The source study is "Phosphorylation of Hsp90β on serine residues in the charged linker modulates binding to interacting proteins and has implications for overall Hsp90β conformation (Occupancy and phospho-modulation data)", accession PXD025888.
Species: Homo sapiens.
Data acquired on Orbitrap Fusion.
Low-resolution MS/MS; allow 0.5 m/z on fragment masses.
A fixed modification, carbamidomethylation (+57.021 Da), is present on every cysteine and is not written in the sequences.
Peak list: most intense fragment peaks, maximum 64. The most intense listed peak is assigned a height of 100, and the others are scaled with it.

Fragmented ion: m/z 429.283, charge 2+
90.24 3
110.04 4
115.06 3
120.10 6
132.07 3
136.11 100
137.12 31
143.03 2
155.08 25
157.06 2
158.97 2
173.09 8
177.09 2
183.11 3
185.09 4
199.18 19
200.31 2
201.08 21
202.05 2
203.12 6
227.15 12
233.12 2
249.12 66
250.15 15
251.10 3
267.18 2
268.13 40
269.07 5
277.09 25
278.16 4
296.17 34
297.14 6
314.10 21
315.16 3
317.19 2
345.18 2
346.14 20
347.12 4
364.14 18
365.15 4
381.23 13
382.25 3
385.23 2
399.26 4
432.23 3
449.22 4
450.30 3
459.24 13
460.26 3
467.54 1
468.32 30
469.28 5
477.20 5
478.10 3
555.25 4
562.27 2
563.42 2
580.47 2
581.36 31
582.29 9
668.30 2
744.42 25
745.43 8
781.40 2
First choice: IYISLLK[Label:13C(6)15N(2)], probability 99%
Calculated monoisotopic mass: 856.5513 Da
Share of listed intensity explained: 57%
Protein match: Catenin delta-1 (CTNND1, O60716)
Protein's organism: Homo sapiens
Measured neutral mass: 856.551 Da
Order not fixed by the main ion series: none
Identified fragments: 155.08 -> y1; 268.13 -> y2; 381.23 -> y3; 468.32 -> y4; 581.36 -> y5; 744.42 -> y6; 277.09 -> b2; 477.20 -> b4; 563.42 -> y5-H2O; 459.24 -> b4-H2O; 249.12 -> a2; 449.22 -> a4; 136.11 -> immonium Y; 382.25 -> y3 iso1; 460.26 -> b4-H2O iso1; 469.28 -> y4 iso1; 582.29 -> y5 iso1; 745.43 -> y6 iso1